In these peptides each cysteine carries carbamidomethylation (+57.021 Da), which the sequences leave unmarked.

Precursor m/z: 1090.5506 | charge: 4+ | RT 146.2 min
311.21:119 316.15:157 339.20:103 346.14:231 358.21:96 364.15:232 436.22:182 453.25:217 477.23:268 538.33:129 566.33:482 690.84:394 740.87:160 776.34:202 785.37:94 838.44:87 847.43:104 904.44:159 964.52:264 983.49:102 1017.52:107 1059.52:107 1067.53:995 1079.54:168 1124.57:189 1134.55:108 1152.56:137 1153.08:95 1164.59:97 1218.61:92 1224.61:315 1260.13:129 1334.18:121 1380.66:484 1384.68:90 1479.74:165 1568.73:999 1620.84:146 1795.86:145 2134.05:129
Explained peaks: {"316.15": "internal SLD", "339.20": "internal GIPA", "346.14": "b3-H2O", "364.15": "b3", "453.25": "internal PAGIN", "477.23": "b4", "566.33": "internal PAGINI", "690.84": "b12^2", "838.44": "b15-H2O^2", "847.43": "b15^2", "964.52": "y8", "983.49": "y17^2", "1067.53": "y19^2", "1079.54": "y9", "1134.55": "b10-H2O", "1152.56": "b10", "1153.08": "b22-H2O^2", "1224.61": "y23^2", "1260.13": "y24^2", "1380.66": "b12", "1479.74": "b13", "1568.73": "y13", "1795.86": "y15", "2134.05": "y19"}
Matches: {"DTFLKPDFTSLDVLTFAGSGIPAGINIPNYDDIRQSEGFK": "probable, 90%"}
Theoretical neutral mass: 4358.1747 Da; Error: -0.3 ppm; Intensity explained: 76%; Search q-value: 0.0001; Species: Sparus aurata; Neutral mass: 4358.173 Da; Order not shown by the fragments: D1-F3, K5-S10, L11-D12, L14-T15, G18-I21, P22-A23, G24-I25, N26-I27, P28-D31, I33-K40

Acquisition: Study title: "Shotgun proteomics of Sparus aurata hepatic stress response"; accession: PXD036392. Taxon: Sparus aurata. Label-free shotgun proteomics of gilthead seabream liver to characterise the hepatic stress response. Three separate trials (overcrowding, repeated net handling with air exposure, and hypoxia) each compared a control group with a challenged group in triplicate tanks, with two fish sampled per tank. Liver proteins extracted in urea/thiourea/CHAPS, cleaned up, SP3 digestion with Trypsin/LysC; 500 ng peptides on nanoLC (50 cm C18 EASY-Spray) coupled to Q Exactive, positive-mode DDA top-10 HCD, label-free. Experimental condition: material: liver; trial: overcrowding; time: 54 days. Proteins were cut into peptides with trypsin. Acquired on Q Exactive.